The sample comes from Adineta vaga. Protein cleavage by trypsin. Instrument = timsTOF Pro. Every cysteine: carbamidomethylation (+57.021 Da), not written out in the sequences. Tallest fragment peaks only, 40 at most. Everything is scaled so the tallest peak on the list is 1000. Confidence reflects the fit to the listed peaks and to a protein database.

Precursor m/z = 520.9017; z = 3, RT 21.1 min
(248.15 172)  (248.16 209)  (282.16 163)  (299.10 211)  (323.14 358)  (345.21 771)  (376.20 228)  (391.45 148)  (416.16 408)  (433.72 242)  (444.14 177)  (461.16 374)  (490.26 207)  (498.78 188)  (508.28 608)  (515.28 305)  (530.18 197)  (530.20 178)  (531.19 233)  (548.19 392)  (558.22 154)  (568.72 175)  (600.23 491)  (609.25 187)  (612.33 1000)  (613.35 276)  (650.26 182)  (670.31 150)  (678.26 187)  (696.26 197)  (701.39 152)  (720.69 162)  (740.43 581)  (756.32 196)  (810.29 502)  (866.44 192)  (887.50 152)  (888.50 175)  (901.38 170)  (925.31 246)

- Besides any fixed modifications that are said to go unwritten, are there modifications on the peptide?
  Nope.

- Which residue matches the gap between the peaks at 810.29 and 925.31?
  Gap 115.02: aspartate (D), residue mass 115.03.

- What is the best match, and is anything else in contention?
  CHYSFDDKYPTK
Certainty: almost certain

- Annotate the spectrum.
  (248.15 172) [n/a]  (248.16 209) [y2]  (282.16 163) [n/a]  (299.10 211) [n/a]  (323.14 358) [n/a]  (345.21 771) [y3]  (376.20 228) [y6++]  (391.45 148) [n/a]  (416.16 408) [n/a]  (433.72 242) [y7++]  (444.14 177) [n/a]  (461.16 374) [b3]  (490.26 207) [y4-H2O]  (498.78 188) [n/a]  (508.28 608) [y4]  (515.28 305) [n/a]  (530.18 197) [b4-H2O]  (530.20 178) [n/a]  (531.19 233) [n/a]  (548.19 392) [b4]  (558.22 154) [n/a]  (568.72 175) [n/a]  (600.23 491) [b9-NH3++]  (609.25 187) [n/a]  (612.33 1000) [n/a]  (613.35 276) [n/a]  (650.26 182) [n/a]  (670.31 150) [n/a]  (678.26 187) [n/a]  (696.26 197) [n/a]  (701.39 152) [n/a]  (720.69 162) [n/a]  (740.43 581) [n/a]  (756.32 196) [n/a]  (810.29 502) [b6]  (866.44 192) [y7]  (887.50 152) [n/a]  (888.50 175) [n/a]  (901.38 170) [n/a]  (925.31 246) [b7]

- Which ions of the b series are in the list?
  b3, b4, b6 and b7.

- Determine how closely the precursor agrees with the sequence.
  Theoretical m/z = 520.8978, thus error = +7.5 ppm.

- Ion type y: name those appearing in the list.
  y2, y3, y4, y6 and y7.